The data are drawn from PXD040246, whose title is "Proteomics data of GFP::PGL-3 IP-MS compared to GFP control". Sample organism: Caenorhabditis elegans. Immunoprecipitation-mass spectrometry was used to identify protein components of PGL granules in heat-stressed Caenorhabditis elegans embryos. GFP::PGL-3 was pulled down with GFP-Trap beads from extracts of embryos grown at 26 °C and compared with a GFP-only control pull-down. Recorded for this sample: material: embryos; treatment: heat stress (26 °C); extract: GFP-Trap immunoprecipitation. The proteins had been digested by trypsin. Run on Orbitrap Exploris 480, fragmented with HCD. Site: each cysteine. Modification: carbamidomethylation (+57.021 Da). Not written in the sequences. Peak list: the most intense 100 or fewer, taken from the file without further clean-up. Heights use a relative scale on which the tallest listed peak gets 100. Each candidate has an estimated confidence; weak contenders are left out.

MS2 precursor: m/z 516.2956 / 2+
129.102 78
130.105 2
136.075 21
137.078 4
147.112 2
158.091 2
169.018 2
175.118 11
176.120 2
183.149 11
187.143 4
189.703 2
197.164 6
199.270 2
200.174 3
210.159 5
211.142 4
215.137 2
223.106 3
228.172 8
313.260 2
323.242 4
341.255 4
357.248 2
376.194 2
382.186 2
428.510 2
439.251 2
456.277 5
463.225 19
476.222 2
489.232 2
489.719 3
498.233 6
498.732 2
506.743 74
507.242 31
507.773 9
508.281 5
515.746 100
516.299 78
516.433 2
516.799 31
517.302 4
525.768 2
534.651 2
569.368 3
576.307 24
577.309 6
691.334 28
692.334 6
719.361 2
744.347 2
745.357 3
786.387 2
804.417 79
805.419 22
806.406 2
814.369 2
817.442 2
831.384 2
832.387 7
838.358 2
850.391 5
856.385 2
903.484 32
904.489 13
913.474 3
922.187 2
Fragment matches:
175.12 → y1 +R
376.19 → y4 +SGG
463.23 → y5 +S
576.31 → y6 +I
691.33 → y7 +D
804.42 → y8 +L
903.48 → y9 +V
228.17 → b2 +KV
341.26 → b3 +L
456.28 → b4 +D
569.37 → b5 +I
158.09 → y1-NH3
223.11 → y5-H2O^2
210.16 → b2-H2O
211.14 → b2-NH3
323.24 → b3-H2O
439.25 → b4-NH3
200.17 → a2
313.26 → a3
507.77 → precursor-NH3^2
176.12 → y1 M+1
577.31 → y6 M+1
692.33 → y7 M+1
805.42 → y8 M+1
904.49 → y9 M+1
Best hit: KVLDISSGGR
P(correct): 99%
Precursor mass error: -0.4 ppm; Intensity explained: 36%; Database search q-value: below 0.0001; Protein: UDP-Glucose Glycoprotein glucosylTransferase (uggt-1, Q9GPA0); Position in protein: 837-846; Species: Caenorhabditis elegans; Measured neutral mass: 1030.577 Da